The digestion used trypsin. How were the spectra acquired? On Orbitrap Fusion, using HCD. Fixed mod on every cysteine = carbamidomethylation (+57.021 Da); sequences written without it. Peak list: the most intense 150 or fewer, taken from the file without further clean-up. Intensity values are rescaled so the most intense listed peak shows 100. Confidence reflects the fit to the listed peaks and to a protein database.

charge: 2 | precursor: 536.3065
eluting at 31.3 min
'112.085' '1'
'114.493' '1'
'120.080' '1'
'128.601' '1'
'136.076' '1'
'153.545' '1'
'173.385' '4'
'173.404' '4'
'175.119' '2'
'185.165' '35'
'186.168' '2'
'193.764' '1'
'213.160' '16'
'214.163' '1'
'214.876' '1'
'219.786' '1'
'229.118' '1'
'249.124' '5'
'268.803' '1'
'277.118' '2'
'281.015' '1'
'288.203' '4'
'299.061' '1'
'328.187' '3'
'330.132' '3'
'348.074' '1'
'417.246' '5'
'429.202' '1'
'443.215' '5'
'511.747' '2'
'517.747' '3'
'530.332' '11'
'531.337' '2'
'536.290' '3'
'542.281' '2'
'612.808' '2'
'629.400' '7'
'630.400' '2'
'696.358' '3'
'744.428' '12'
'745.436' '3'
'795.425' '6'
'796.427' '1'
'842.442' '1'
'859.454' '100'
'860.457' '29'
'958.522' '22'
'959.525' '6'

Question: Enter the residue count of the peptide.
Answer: 9 amino acid residues.

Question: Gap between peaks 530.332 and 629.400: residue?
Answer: The step is 99.068; valine (V) has residue mass 99.068 and matches it.

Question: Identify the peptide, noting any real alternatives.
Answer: IVDDVIELR
Confidence: 99%
Other candidates: none close

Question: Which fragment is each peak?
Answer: 859.45 is y7, 185.17 is a2, 860.46 is y7+i, 958.52 is y8, 213.16 is b2, 744.43 is y6, 530.33 is y4, 629.40 is y5, 959.53 is y8+i, 443.22 is b4, 417.25 is y3, 288.20 is y2, 745.44 is y6+i, 328.19 is b3, 330.13 is VDD internal, 531.34 is y4+i, 186.17 is a2+i, 175.12 is y1, 630.40 is y5+i, 542.28 is b5, 429.20 is VDDV internal, 214.16 is b2+i